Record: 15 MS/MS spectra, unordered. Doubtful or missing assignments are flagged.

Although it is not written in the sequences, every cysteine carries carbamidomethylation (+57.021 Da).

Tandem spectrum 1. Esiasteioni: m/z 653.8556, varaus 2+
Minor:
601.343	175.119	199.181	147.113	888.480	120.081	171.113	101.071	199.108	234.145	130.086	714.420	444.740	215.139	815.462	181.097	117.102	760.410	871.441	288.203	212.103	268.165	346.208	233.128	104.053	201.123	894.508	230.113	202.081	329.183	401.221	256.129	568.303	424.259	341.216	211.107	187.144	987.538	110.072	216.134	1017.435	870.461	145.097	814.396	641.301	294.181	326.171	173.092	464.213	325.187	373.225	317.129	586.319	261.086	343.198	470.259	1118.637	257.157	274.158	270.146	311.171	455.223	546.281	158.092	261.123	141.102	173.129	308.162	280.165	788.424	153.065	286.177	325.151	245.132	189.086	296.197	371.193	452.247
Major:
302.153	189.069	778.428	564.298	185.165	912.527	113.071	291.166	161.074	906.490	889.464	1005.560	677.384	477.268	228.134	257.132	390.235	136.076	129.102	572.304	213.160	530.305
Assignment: GMIVQTLSSVGSK
Assignment confidence: 99%
Modified residues: none
Mass error: +0.3 ppm
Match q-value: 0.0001
Protein's organism: Neurospora crassa
Ion assignments: Imm-Q at 101.07; Imm-M at 104.05; y1-H2O at 129.10; y1-NH3 at 130.09; y1 at 147.11; a2 at 161.07; internal LS-CO at 173.13; internal IV-CO at 185.17; internal TL-CO at 187.14; b2 at 189.07; internal LS at 201.12; internal QT-H2O at 212.10; internal IV at 213.16; internal TL at 215.14; y2-H2O at 216.13; internal VQ at 228.13; internal QT at 230.11; y2 at 234.15; internal MI at 245.13; a3 at 274.16; y3 at 291.17; b3 at 302.15; internal VQT-H2O at 311.17; internal QTL-H2O at 325.19; internal VQT at 329.18; internal IVQ at 341.22; internal QTL at 343.20; a4 at 373.23; y4 at 390.24; b4 at 401.22; y9-H2O^2 at 444.74; y5 at 477.27; y6 at 564.30; y7 at 677.38; y8 at 778.43; y9-H2O at 888.48; y9-NH3 at 889.46; y9 at 906.49; y10-H2O at 987.54; y10 at 1005.56; y11 at 1118.64

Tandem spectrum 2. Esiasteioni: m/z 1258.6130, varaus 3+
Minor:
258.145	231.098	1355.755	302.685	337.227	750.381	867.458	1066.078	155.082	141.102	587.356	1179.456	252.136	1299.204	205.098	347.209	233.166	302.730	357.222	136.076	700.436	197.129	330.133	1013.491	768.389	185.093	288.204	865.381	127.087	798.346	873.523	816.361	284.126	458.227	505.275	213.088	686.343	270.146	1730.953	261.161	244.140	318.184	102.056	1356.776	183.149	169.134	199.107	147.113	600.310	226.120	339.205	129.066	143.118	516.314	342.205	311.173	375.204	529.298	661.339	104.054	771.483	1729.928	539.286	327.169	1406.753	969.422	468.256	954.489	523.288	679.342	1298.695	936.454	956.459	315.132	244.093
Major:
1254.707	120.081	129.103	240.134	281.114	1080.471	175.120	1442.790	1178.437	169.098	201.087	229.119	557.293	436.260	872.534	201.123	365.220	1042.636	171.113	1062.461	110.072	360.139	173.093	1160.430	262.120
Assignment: TASNS(+79.97)VDHASQPPGIASSSAVSSLSTPDAVTALAEVLR
Assignment confidence: 60%
Also possible: TAS(+79.97)NSVDHASQPPGIASSSAVSSLSTPDAVTALAEVLR, probability 20%
The peaks do not settle the modification site.
Ion assignments, taking the likeliest candidate: Imm-E at 102.06; Imm-H at 110.07; b2-H2O at 155.08; b2 at 173.09; y1 at 175.12; internal SAV-H2O at 240.13; internal PPG at 252.14; internal SAV at 258.15; internal PDA at 284.13; y2 at 288.20; internal PGIA at 339.21; y6-NH3^2 at 342.21; internal PPGI at 365.22; internal PPGIA at 436.26; y4 at 516.31; internal PPGIAS at 523.29; y5 at 587.36; y6 at 700.44; y7 at 771.48; b16-H2O^2 at 798.35; b9-H3PO4 at 865.38; y8 at 872.53; y10 at 1042.64; b11-H3PO4 at 1080.47; b11-H2O at 1160.43; b11 at 1178.44; y12 at 1254.71; y27^2 at 1298.70; y27^2 M+1 at 1299.20; y13 at 1355.76; y14 at 1442.79; y17 at 1729.93

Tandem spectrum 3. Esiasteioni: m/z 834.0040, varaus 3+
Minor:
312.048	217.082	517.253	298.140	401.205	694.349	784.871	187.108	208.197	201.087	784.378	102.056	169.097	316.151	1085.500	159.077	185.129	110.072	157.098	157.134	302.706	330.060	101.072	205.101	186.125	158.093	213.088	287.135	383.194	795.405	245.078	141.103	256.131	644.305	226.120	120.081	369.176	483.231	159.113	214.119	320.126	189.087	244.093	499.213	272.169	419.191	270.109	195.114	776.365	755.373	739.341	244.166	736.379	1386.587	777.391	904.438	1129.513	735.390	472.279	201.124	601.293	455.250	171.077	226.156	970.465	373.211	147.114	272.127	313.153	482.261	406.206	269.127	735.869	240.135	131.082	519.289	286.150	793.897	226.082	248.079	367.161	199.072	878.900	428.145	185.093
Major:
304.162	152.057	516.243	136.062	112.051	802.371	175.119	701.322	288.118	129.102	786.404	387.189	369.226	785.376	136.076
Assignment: VSEAISEGGDAGDEDS(+79.97)VTGQPDER
Assignment confidence: 95%
Modified residues: phosphorylation on S16
Mass error: -0.8 ppm
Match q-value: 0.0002
Protein's organism: Neurospora crassa
Ion assignments: Imm-Q at 101.07; Imm-E at 102.06; y1-NH3 at 158.09; a2 at 159.11; b2-H2O at 169.10; y1 at 175.12; b2 at 187.11; internal EGG-H2O at 226.08; internal EGG at 244.09; internal SEA-H2O at 270.11; y2-H2O at 286.15; y2-NH3 at 287.14; internal SEA at 288.12; b3-H2O at 298.14; y2 at 304.16; b3 at 316.15; b4-H2O at 369.18; b4 at 387.19; internal SEAI at 401.21; y3 at 419.19; b5-H2O at 482.26; y4-NH3 at 499.21; y4 at 516.24; y5 at 644.31; y6 at 701.32; y7 at 802.37; y9-H3PO4 at 970.47; y13-H3PO4 at 1386.59

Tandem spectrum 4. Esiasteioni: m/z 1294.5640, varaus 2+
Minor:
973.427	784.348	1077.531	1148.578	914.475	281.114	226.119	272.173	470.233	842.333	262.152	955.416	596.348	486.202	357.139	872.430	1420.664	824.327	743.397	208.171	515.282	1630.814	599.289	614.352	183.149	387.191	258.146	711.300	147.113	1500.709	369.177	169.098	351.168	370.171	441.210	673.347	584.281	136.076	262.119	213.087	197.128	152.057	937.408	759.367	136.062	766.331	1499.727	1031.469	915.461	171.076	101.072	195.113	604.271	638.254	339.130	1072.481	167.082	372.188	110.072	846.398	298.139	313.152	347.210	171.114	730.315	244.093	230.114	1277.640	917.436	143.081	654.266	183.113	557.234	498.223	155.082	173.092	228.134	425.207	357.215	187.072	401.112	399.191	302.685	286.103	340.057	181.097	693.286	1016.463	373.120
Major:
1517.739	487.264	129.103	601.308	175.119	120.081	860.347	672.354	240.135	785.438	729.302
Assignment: ADSTLS(+79.97)DGMLPGSQAYELANPQSR
Assignment confidence: 55%
Also possible: ADST(+79.97)LSDGMLPGSQAYELANPQSR, probability 35%; ADS(+79.97)TLSDGMLPGSQAYELANPQSR, probability 10%
The peaks do not settle the modification site.
Protein's organism: Neurospora crassa
Ion assignments, taking the likeliest candidate: Imm-Q at 101.07; Imm-Y at 136.08; internal PG at 155.08; y1 at 175.12; b2 at 187.07; internal PQ at 226.12; y2 at 262.15; internal PQS at 313.15; internal S(+79.97)DG at 340.06; b4-H2O at 357.14; internal PGSQ at 370.17; internal PGSQA at 441.21; b5-H2O at 470.23; y4 at 487.26; y5-NH3 at 584.28; y5 at 601.31; internal PGSQAY at 604.27; y6 at 672.35; b8-H3PO4 at 729.30; y14^2 at 759.37; y7 at 785.44; b9-H3PO4 at 860.35; y16-H2O^2 at 872.43; y8 at 914.48; b10-H3PO4 at 973.43; y9 at 1077.53; y10 at 1148.58; y13 at 1420.66; y14-H2O at 1499.73; y14-NH3 at 1500.71; y14 at 1517.74; y15 at 1630.81

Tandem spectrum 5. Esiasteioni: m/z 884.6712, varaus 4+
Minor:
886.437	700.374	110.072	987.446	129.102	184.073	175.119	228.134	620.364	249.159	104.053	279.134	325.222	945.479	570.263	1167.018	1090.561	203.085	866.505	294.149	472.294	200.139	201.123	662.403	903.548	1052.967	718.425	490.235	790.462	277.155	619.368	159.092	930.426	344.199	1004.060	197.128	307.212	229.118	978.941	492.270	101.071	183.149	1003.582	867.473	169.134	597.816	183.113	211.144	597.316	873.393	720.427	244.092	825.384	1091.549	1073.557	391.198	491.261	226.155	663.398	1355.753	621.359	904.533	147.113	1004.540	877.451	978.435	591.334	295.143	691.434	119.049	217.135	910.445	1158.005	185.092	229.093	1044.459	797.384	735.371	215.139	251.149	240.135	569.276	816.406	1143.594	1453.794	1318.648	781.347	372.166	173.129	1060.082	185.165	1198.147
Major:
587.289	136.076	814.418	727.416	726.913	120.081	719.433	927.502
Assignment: EDDQKSEYSLTQHLANNMIDLYINLPSNNR
Assignment confidence: 90%
Modified residues: none
Mass error: -3.6 ppm
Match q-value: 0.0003
Protein's organism: Neurospora crassa
Ion assignments: Imm-Q at 101.07; Imm-M at 104.05; Imm-H at 110.07; Imm-Y at 136.08; internal SL-CO at 173.13; y1 at 175.12; internal SL-H2O at 183.11; internal LP-CO at 183.15; internal PS at 185.09; internal LT-H2O at 197.13; internal IN-CO at 200.14; internal SL at 201.12; internal LP at 211.14; internal LT at 215.14; internal IN at 228.13; internal NN at 229.09; internal ID at 229.12; internal DQ at 244.09; internal LY-CO at 249.16; internal HL at 251.15; internal LY at 277.16; y5^2 at 294.15; internal YIN at 391.20; y4 at 490.24; y5-H2O at 569.28; y5-NH3 at 570.26; y5 at 587.29; y6 at 700.37; b13^2 at 781.35; y7-NH3 at 797.38; y7 at 814.42; y8 at 927.50; b16^2 at 930.43; b17-H2O^2 at 978.44; b17-NH3^2 at 978.94; b17^2 at 987.45; b18-NH3^2 at 1044.46; b18^2 at 1052.97; y9 at 1090.56; b20-H2O^2 at 1158.01; b20^2 at 1167.02

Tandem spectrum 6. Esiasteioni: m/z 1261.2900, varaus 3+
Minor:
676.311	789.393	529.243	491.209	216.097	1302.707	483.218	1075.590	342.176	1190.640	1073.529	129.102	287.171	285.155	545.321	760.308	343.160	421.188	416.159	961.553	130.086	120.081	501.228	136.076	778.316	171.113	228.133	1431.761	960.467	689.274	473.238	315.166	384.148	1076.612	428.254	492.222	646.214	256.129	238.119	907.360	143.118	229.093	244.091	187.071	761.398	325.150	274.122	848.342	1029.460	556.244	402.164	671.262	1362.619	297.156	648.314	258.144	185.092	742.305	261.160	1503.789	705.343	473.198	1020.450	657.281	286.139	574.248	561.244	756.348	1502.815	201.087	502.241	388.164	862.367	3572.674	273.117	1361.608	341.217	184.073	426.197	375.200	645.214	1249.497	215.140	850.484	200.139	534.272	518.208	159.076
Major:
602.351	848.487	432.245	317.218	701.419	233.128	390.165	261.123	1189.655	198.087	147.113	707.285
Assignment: GSAVGEPSACLFIGNIPYETTDAELNNIFVGIDGLK
Assignment confidence: 90%
Modified residues: only the fixed ones
Mass error: -2.0 ppm
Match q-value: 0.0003
Protein's organism: Neurospora crassa
Ion assignments: Imm-F at 120.08; y1-H2O at 129.10; y1-NH3 at 130.09; Imm-Y at 136.08; internal AV-CO at 143.12; y1 at 147.11; internal SA at 159.08; internal AV at 171.11; internal PS at 185.09; internal GE at 187.07; b3-H2O at 198.09; internal NI-CO at 200.14; internal AE at 201.09; b3 at 216.10; internal NI at 228.13; internal NN at 229.09; internal PY-CO at 233.13; internal PSA-H2O at 238.12; internal PSA at 256.13; internal SAV at 258.14; internal PY at 261.12; internal LF at 261.16; internal CL at 274.12; internal IGN at 285.16; internal VGE at 286.14; a4 at 287.17; b4-H2O at 297.16; b4 at 315.17; y3 at 317.22; internal LNN at 342.18; internal GIDG at 343.16; internal NIF at 375.20; internal PYE at 390.17; internal PSAC at 416.16; internal CLF at 421.19; y4 at 432.25; b6-H2O at 483.22; internal PYET at 491.21; b6 at 501.23; internal PSACL at 529.24; internal CLFI at 534.27; y5 at 545.32; y6 at 602.35; internal PSACLF at 676.31; y7 at 701.42; internal PYETTD at 707.29; b9 at 756.35; y8 at 848.49; y9 at 961.55; b11 at 1029.46; y11 at 1189.66; y13 at 1431.76; y14 at 1502.82

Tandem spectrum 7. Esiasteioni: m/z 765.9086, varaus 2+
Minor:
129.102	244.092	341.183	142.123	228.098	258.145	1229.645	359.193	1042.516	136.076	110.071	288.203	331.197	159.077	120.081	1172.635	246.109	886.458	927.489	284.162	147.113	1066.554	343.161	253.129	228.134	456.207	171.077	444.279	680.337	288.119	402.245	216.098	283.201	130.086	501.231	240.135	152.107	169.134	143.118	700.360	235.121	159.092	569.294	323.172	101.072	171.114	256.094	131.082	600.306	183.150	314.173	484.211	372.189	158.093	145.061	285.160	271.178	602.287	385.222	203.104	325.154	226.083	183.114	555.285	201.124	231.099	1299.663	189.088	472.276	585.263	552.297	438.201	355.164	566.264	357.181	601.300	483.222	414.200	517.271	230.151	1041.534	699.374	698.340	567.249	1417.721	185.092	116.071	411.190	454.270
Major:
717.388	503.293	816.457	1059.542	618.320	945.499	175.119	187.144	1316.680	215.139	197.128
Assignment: LTSGLNEVVDTNLR
Assignment confidence: 99%
Modified residues: none
Mass error: -1.5 ppm
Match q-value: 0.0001
Protein's organism: Neurospora crassa
Ion assignments: internal GL-CO at 143.12; internal SG at 145.06; y1-NH3 at 158.09; internal TS-H2O at 171.08; internal GL at 171.11; y1 at 175.12; a2 at 187.14; internal TS at 189.09; b2-H2O at 197.13; b2 at 215.14; internal TN at 216.10; internal NE-H2O at 226.08; internal TSG-H2O at 228.10; internal LN at 228.13; internal SGL-H2O at 240.14; internal NE at 244.09; internal TSG at 246.11; internal SGL at 258.15; y2-NH3 at 271.18; b3-H2O at 284.16; y2 at 288.20; internal VVD at 314.17; a4 at 331.20; b4-H2O at 341.18; internal NEV at 343.16; b4 at 359.19; internal SGLN at 372.19; y3-NH3 at 385.22; y3 at 402.25; internal GLNE at 414.20; a5 at 444.28; b5-H2O at 454.27; b5 at 472.28; y4 at 503.29; b6-NH3 at 569.29; y5-H2O at 600.31; y5 at 618.32; b7-NH3 at 698.34; y6-H2O at 699.37; y6-NH3 at 700.36; y6 at 717.39; y7 at 816.46; y8-H2O at 927.49; y8 at 945.50; y9-H2O at 1041.53; y9-NH3 at 1042.52; y9 at 1059.54; y10 at 1172.64; y11 at 1229.65; y12-NH3 at 1299.66; y12 at 1316.68; y13 at 1417.72

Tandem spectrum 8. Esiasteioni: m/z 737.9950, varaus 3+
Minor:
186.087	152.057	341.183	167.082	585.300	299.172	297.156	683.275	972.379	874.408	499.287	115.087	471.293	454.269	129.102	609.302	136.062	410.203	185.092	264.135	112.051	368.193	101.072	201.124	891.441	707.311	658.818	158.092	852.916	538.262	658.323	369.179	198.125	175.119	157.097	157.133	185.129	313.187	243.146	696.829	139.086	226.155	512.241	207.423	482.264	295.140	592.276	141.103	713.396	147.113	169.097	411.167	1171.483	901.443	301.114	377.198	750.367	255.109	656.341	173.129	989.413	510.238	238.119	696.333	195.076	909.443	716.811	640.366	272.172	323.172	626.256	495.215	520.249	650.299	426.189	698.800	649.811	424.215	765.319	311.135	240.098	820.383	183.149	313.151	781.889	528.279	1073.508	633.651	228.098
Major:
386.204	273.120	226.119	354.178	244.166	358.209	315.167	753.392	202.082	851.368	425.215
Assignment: ISNAIPSPQQASS(+79.97)PAGSQS(+79.97)PK
Assignment confidence: 55%
Also possible: ISNAIPSPQQAS(+79.97)SPAGSQS(+79.97)PK, probability 40%
The peaks do not settle the modification site.
Protein's organism: Neurospora crassa
Ion assignments, taking the likeliest candidate: Imm-Q at 101.07; y1-H2O at 129.10; y1 at 147.11; y3-H3PO4^2 at 157.10; a2 at 173.13; b2 at 201.12; internal PAG at 226.12; y2-H2O at 226.16; y2 at 244.17; internal SNA-H2O at 255.11; internal SNA at 273.12; internal SPQ-H2O at 295.14; b3-H2O at 297.16; internal NAI at 299.17; internal SPQ at 313.15; y3-H3PO4 at 313.19; b3 at 315.17; internal PQQ at 354.18; a4 at 358.21; b4-H2O at 368.19; b4-NH3 at 369.18; y8-H3PO4^2 at 377.20; b4 at 386.20; internal PSPQ at 410.20; y3 at 411.17; internal PQQA at 425.22; y8^2 at 426.19; a5 at 471.29; b5-NH3 at 482.26; b5 at 499.29; y5-H3PO4 at 528.28; internal PSPQQ at 538.26; y6-H3PO4 at 585.30; internal PSPQQA at 609.30; y5 at 626.26; y7-H3PO4 at 656.34; y6 at 683.28; y8-H3PO4 at 753.39; y8 at 851.37

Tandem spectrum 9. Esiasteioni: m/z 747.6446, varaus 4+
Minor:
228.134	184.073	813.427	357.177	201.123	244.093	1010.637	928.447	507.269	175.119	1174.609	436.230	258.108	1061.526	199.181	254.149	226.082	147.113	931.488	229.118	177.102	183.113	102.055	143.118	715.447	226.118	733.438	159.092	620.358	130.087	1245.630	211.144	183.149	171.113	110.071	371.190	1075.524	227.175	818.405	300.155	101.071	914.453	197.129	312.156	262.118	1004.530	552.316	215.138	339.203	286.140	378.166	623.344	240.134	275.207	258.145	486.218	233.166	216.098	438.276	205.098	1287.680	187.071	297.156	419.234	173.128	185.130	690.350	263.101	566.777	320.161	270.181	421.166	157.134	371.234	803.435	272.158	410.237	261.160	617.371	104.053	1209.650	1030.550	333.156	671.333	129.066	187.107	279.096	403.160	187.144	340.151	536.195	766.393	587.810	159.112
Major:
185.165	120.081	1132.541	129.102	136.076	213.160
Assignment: VIGSVGAGEKLDFIINELGFDGGFNYKK
Assignment confidence: 90%
Modified residues: none
Mass error: +1.8 ppm
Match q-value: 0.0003
Protein's organism: Neurospora crassa
Ion assignments: Imm-E at 102.06; Imm-F at 120.08; y1-H2O at 129.10; y1-NH3 at 130.09; Imm-Y at 136.08; y1 at 147.11; a2 at 185.17; b2 at 213.16; internal VGA at 228.13; internal IGS-H2O at 240.13; internal AGE at 258.11; internal IGS at 258.15; internal GGF at 262.12; b3 at 270.18; y2 at 275.21; internal ELG at 300.16; b4-H2O at 339.20; internal INE at 357.18; y3 at 438.28; y4 at 552.32; y10^2 at 566.78; b8-H2O at 623.34; y7 at 813.43; y8 at 928.45; y16^2 at 931.49; b20^2 at 1030.55; y9 at 1075.52; y10 at 1132.54; y11 at 1245.63

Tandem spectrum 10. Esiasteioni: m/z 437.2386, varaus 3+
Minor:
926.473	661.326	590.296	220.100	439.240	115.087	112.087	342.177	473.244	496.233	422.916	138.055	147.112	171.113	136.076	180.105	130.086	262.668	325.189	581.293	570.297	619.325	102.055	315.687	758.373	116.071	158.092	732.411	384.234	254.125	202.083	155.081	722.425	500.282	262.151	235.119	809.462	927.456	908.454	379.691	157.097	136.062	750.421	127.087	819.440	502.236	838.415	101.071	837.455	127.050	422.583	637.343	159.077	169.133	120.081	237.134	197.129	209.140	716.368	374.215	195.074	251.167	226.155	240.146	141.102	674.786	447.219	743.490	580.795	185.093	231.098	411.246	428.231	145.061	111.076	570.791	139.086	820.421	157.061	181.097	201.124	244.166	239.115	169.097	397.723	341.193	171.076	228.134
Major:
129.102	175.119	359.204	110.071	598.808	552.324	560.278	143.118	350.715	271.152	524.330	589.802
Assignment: LGGRPAPTSNPSR
Assignment confidence: 99%
Modified residues: none
Mass error: +3.1 ppm
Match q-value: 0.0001
Protein's organism: Neurospora crassa
Ion assignments: Imm-R-NH3 at 112.09; internal PA-CO at 141.10; a2 at 143.12; internal PS-CO at 157.10; y1-NH3 at 158.09; internal PA at 169.10; b2 at 171.11; y1 at 175.12; y3^2 at 180.11; internal PS at 185.09; internal SN at 202.08; b3 at 228.13; y2 at 262.15; internal GGR at 271.15; b7^2 at 325.19; y3-H2O at 341.19; y3-NH3 at 342.18; y3 at 359.20; y7^2 at 379.69; b4 at 384.23; y4 at 473.24; a6 at 524.33; b6 at 552.32; y5 at 560.28; y11^2 at 570.30; y12-H2O^2 at 589.80; y12-NH3^2 at 590.30; y12^2 at 598.81; y6 at 661.33; a8 at 722.43; b8-H2O at 732.41; b8 at 750.42; y7 at 758.37; a9 at 809.46; b9-H2O at 819.44; b9-NH3 at 820.42; b9 at 837.46; y9-H2O at 908.45; y9 at 926.47

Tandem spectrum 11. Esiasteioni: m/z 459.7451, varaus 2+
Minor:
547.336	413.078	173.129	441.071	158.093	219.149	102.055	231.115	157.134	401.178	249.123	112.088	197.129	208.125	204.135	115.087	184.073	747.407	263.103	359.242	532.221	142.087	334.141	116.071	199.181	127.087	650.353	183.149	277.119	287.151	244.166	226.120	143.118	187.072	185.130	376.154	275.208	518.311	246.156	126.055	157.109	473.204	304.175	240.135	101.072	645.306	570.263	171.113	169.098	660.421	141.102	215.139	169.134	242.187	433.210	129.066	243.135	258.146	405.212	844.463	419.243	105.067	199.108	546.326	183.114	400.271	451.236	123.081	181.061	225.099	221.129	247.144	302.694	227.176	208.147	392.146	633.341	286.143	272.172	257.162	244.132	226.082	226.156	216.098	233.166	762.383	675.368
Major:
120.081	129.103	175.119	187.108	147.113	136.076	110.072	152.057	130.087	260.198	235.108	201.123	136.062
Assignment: REDMIVR
Assignment confidence: 90%
Modified residues: none
Mass error: +0.4 ppm
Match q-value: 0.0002
Protein's organism: Neurospora crassa
Ion assignments: Imm-E at 102.06; Imm-R-NH3 at 112.09; y1-H2O at 157.11; y1-NH3 at 158.09; y1 at 175.12; y2-NH3 at 257.16; b3 at 401.18; precursor-NH3^2 at 451.24; y4 at 518.31; b4 at 532.22; y5 at 633.34; b5 at 645.31; y6 at 762.38

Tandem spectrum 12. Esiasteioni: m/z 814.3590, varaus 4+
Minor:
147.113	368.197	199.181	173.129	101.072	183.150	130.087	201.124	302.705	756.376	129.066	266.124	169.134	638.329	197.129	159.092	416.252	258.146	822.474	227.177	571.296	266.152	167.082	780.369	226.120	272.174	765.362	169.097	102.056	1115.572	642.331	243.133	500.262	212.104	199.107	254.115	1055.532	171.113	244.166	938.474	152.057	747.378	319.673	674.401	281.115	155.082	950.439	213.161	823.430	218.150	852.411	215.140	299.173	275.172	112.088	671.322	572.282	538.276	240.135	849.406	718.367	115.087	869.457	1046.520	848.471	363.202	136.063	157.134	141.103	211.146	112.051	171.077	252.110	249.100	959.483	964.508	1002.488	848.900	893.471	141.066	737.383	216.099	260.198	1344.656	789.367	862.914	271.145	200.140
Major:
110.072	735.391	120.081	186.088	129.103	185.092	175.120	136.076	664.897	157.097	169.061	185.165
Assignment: GQLEEQHQPIALHSQSS(+79.97)MHS(+79.97)LNAAHTSR
Assignment confidence: 30%
Also possible: GQLEEQHQPIALHS(+79.97)QSSMHS(+79.97)LNAAHTSR, probability 30%; GQLEEQHQPIALHSQS(+79.97)SMHS(+79.97)LNAAHTSR, probability 20%
The peaks do not settle the modification site.
Protein's organism: Neurospora crassa
Ion assignments, taking the likeliest candidate: Imm-Q at 101.07; Imm-E at 102.06; Imm-H at 110.07; Imm-R-NH3 at 112.09; b2-NH3 at 169.06; y1 at 175.12; b2 at 186.09; b3 at 299.17; y3 at 363.20; y4 at 500.26; y10-H3PO4^2 at 538.28; y5 at 571.30; b10-NH3^2 at 572.28; y6 at 642.33; y7 at 756.38; y8 at 869.46; y9-H3PO4 at 938.47; b8 at 950.44

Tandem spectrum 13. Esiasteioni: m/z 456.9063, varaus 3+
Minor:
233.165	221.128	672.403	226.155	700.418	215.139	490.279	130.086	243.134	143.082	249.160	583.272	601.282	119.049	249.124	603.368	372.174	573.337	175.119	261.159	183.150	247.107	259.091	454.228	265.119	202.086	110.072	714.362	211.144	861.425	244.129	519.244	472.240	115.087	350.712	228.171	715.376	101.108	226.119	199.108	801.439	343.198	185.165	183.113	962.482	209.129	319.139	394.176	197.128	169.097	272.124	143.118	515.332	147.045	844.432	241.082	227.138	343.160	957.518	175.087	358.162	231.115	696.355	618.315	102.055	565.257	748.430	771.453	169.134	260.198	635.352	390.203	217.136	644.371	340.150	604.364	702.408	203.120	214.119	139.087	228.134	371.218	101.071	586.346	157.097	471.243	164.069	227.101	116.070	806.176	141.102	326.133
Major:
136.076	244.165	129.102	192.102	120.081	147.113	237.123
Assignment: YTFIEEVKDPK
Assignment confidence: 99%
Modified residues: none
Mass error: -0.2 ppm
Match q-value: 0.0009
Protein's organism: Neurospora crassa
Ion assignments: Imm-K at 101.11; Imm-E at 102.06; Imm-F at 120.08; y1-H2O at 129.10; y1-NH3 at 130.09; Imm-Y at 136.08; y1 at 147.11; y2-H2O at 226.16; y2-NH3 at 227.14; a2 at 237.12; y2 at 244.17; b2-H2O at 247.11; b2 at 265.12; internal EEV-H2O at 340.15; internal VKD at 343.20; internal EEV at 358.16; internal IEE at 372.17; internal FIE at 390.20; b3-H2O at 394.18; internal IEEV at 471.24; internal EVKD at 472.24; internal FIEE at 519.24; y5 at 586.35; y7 at 844.43; y8 at 957.52

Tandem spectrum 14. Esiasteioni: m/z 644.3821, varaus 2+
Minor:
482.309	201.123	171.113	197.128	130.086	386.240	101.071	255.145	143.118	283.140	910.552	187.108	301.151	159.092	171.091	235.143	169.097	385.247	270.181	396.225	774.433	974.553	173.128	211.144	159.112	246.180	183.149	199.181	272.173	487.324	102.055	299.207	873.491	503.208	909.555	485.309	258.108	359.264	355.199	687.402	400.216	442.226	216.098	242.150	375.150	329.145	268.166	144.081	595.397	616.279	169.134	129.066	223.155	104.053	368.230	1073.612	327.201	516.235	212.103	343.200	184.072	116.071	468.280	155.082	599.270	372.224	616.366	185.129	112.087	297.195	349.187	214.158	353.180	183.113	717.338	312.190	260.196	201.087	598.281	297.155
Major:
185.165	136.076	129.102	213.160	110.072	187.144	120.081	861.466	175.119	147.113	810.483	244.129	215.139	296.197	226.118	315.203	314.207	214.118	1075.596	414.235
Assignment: VITLSSAEQIVK
Assignment confidence: 99%
Modified residues: none
Mass error: +3.9 ppm
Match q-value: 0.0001
Protein's organism: Neurospora crassa
Ion assignments: Imm-Q at 101.07; Imm-E at 102.06; y1-H2O at 129.10; y1-NH3 at 130.09; y1 at 147.11; a2 at 185.17; b2 at 213.16; y2 at 246.18; b3-H2O at 296.20; b3 at 314.21; internal AEQ at 329.15; y3 at 359.26; internal SSAE at 375.15; internal AEQI at 442.23; y4 at 487.32; y5 at 616.37; y6 at 687.40; y7 at 774.43; y8 at 861.47; y9 at 974.55; y10 at 1075.60

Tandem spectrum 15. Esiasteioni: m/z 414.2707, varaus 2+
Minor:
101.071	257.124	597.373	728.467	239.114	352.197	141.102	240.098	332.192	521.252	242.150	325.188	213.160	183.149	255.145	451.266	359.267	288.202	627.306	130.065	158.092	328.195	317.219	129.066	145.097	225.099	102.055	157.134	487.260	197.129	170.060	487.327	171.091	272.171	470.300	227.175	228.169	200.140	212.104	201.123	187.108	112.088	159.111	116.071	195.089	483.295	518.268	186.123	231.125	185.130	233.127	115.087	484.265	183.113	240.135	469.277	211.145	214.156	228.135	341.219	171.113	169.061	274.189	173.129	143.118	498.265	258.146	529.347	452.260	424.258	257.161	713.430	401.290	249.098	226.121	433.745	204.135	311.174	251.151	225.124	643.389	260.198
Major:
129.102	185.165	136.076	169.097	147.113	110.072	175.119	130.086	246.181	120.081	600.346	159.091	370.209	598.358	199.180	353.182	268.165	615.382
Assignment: VIQQLVK
Assignment confidence: 99%
Modified residues: none
Mass error: -1.0 ppm
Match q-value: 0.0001
Protein's organism: Neurospora crassa
Ion assignments: Imm-Q at 101.07; y1-H2O at 129.10; y1-NH3 at 130.09; y1 at 147.11; a2 at 185.17; b2 at 213.16; y2-H2O at 228.17; y2 at 246.18; b3 at 341.22; y3 at 359.27; internal IQQ at 370.21; b4-H2O at 451.27; b4 at 469.28; y4-NH3 at 470.30; internal IQQL at 483.30; y4 at 487.33; y5-NH3 at 598.36; y5 at 615.38; y6 at 728.47

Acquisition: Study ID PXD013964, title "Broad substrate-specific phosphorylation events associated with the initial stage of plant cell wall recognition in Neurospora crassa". Origin (species): Neurospora crassa. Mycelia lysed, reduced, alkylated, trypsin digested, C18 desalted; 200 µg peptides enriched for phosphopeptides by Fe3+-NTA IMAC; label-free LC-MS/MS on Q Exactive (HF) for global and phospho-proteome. Proteolysis: trypsin.